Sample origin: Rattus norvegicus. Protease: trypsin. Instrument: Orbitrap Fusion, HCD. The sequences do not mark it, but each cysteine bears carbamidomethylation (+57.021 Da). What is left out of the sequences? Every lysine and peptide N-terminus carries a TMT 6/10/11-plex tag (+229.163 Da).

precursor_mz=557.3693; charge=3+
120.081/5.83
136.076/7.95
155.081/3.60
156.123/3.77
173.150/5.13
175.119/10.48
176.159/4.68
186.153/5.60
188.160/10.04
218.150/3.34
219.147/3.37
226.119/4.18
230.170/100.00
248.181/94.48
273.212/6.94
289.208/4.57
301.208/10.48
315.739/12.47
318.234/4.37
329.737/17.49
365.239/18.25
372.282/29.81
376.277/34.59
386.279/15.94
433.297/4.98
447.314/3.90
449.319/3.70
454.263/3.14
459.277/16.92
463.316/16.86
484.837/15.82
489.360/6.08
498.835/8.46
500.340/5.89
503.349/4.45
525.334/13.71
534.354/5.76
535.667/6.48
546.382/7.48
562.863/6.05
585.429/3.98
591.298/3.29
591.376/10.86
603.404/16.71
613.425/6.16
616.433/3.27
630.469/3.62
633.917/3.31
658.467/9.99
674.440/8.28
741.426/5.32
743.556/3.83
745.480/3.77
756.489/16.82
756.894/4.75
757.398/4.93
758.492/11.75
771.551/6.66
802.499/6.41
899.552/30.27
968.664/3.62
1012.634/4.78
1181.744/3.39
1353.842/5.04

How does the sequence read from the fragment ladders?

In neutral form, the 3+ precursor at m/z 557.3693 has a mass of 1669.086 Da.

y series (read from the C-terminus; start 19.018, water plus a proton):
y1 376.277: +357.259 = K(+229.16)
y2 489.360: +113.083 = L/I
y3 546.382: +57.022 = G
y4 603.404: +57.022 = G
y5 674.440: +71.036 = A
y6 745.480: +71.040 = A
y7 802.499: +57.019 = G
y8 899.552: +97.053 = P
y9 1012.634: +113.082 = L/I
Remaining mass between the last y ion and MH+: 657.46 = a gap that could be A + K(+229.16), after taking off the terminal +229.16

b-ion ladder, read starting at the N-terminus, from a single proton (1.007):
b1 301.208: +300.201 = A with the terminal +229.16
b2 658.467: +357.259 = K(+229.16)
b3 771.551: +113.084 = L/I
b? 1181.744: +410.193 = a gap, not read here
The whole peptide (MH+ - H2O) lies 470.34 above the last b ion, matching a gap that could be K(+229.16) + L/I

Answer: the peptide is AKLPGAAGGLK, with calculated mass 1669.086 Da. Note that the steps do not separate L from I.

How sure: firm
Interpreted peaks:
tag ion: 230.170
y1: 376.277
y8: 899.552
b2(2+): 329.737
b5(2+): 463.316
y4: 603.404
b3(2+): 386.279
b9(2+): 591.376
b1: 301.208
b2: 658.467
b6(2+): 498.835
y5: 674.440
y3: 546.382
a1: 273.212
b3: 771.551
y7: 802.499
y2: 489.360
b8(2+): 562.863
b7(2+): 534.354
y9: 1012.634
internal PGA: 226.119
a3: 743.556
y6: 745.480
a2: 630.469
b9: 1181.744